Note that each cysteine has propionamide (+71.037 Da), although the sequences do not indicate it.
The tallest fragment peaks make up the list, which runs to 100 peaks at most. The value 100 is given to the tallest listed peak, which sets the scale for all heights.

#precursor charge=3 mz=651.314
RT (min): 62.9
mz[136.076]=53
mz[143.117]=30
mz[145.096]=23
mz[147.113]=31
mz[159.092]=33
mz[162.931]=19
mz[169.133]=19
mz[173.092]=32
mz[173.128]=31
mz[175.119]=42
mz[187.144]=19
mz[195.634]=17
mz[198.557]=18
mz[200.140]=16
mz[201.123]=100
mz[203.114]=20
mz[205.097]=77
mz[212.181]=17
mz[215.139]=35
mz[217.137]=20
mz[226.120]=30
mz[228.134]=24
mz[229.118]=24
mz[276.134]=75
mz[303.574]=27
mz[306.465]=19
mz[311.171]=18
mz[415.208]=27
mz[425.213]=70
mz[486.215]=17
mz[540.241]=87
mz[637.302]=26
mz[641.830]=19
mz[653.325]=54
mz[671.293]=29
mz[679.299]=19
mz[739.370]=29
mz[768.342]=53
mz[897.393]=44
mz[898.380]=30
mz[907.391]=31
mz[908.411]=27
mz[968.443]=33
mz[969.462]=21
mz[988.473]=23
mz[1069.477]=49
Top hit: DIQEAGGIVTAEDLN[+0.9840]SYR
Estimated confidence: almost certain, 99%
Also possible: nothing close
Modified residues: deamidation on N15; Calculated mass: 1950.9171 Da; Matched intensity: 45%; Protein match: Glutathione hydrolase (GGT1, G3N2D8); Residues: 239-256; Taxon: Bos taurus; Precursor neutral mass: 1950.920 Da
Explained peaks: 201.123 = a2 | 540.241 = y4 | 425.213 = y3 | 653.325 = y5 | 768.342 = y6 | 136.076 = Imm-Y | 1069.477 = y9 | 897.393 = y7 | 175.119 = y1 | 173.092 = int TA | 671.293 = b7 | 228.134 = int GGI | 229.118 = b2 | 145.096 = int TA-CO | 486.215 = b4

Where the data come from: Sample organism: Bos taurus. The sample: strain: German Holstein; material: kidney cortex and medulla; medium: total mixed ration, 15% crude protein. Enzymatic digestion was performed using trypsin. These spectra were measured on Q Exactive HF.